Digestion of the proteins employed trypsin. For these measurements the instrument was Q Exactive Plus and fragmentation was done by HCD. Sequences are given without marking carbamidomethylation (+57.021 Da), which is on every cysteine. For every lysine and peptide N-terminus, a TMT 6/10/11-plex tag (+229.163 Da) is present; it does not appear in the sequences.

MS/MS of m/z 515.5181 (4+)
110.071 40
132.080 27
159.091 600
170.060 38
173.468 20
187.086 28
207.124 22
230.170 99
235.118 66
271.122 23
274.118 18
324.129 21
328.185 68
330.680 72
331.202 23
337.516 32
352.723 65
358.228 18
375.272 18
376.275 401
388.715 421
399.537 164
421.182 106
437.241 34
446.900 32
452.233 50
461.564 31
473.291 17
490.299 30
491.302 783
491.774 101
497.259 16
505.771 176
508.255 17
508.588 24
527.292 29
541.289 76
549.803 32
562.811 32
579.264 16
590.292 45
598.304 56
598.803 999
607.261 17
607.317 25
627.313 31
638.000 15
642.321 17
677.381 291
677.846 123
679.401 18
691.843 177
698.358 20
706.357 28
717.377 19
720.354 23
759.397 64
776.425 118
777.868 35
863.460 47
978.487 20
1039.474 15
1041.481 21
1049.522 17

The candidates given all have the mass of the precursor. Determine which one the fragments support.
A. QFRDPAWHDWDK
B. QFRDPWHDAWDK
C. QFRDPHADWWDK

Option C. Matched b and y fragment ions: 11 for A, 14 for B and 19 for C.

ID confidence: confident, 99%
Fragment assignments:
110.071: imm. H
159.091: imm. W
207.124: int. PH-28
230.170: whole tag
235.118: int. PH
324.129: int. HAD
330.680: y3-17^2
331.202: b3^2
337.516: b6^3
358.228: b1
376.275: y1
388.715: b4^2
399.537: b8^3
421.182: int. DPHA
437.241: b5^2
461.564: b9^3
473.291: y2-18
491.302: y2
497.259: b6-17^2
505.771: b6^2
541.289: b7^2
590.292: b8-17^2
598.803: b8^2
607.261: int. PHADW
642.321: y8^2
677.381: y3
691.843: b9^2
759.397: b4-17
776.425: b4
863.460: y4
978.487: y5
1049.522: y6